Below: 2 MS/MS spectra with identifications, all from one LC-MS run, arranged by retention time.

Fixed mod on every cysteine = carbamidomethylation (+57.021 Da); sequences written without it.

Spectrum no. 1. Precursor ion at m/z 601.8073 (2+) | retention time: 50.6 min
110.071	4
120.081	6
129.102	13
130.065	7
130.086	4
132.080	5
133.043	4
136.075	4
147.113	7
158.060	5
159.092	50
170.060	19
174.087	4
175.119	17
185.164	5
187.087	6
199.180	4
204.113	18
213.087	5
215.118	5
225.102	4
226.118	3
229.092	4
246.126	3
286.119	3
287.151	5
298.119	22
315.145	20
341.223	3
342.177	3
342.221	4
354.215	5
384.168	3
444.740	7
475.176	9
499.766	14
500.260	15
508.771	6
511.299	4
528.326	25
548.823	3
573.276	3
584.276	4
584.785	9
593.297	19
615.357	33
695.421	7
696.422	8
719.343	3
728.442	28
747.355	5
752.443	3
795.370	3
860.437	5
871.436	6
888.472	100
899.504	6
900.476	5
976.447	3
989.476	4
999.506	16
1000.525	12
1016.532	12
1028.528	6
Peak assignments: C(cam) immonium at 133.043, W immonium at 159.092, y1 at 175.119, int PQ at 226.118, a2 at 287.151, b2-NH3 at 298.119, b2 at 315.145, int PQK at 354.215, y7++ at 444.740, b3 at 475.176, y8-H2O++ at 499.766, y8-NH3++ at 500.260, y8++ at 508.771, y4-NH3 at 511.299, y4 at 528.326, precursor-NH3++ at 593.297, y5 at 615.357, y6 at 728.442, y7 at 888.472, y8-NH3 at 999.506, y8 at 1016.532
Proposed peptides:
- WQCLSPQKR - 0.99
Bond coverage: 6 of 8; Protein: RPE-retinal G protein-coupled receptor (RGR, P47804); Residues whose order the peaks leave open: P6-K8

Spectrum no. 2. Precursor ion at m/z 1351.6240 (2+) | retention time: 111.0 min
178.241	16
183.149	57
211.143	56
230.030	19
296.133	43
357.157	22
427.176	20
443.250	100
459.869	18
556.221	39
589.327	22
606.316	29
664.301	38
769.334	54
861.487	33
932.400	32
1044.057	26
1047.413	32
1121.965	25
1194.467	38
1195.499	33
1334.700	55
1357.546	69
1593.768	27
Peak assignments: int PI-CO at 183.149, int PI at 211.143, b3 at 296.133, b4 at 427.176, y4 at 443.250, b5 at 556.221, y5 at 606.316, b7 at 769.334, b8 at 932.400, b9 at 1047.413, b10 at 1194.467, b11 at 1357.546
Proposed peptides:
- GTHMENVYDFYKPNLASEYPIVD - 0.90
Bond coverage: 10 of 22; Protein: Hydroxymethylglutaryl-CoA synthase, mitochondrial (HMGCS2, P54868); Residues whose order the peaks leave open: G1-H3, N6-V7, K12-E18, P20-D23

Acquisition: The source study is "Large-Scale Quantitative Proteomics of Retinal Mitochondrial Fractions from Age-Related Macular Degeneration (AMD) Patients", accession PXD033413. The sample comes from Homo sapiens. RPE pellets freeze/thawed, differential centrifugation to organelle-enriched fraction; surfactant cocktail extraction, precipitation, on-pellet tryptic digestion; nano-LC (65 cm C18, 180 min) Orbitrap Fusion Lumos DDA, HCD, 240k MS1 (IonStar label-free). Sample details: material: retinal pigment epithelium, organelle-enriched fraction; clinical group: no AMD (Minnesota Grading System stage 1). Proteins were cut into peptides with trypsin. Mass spectrometer: Orbitrap Fusion Lumos.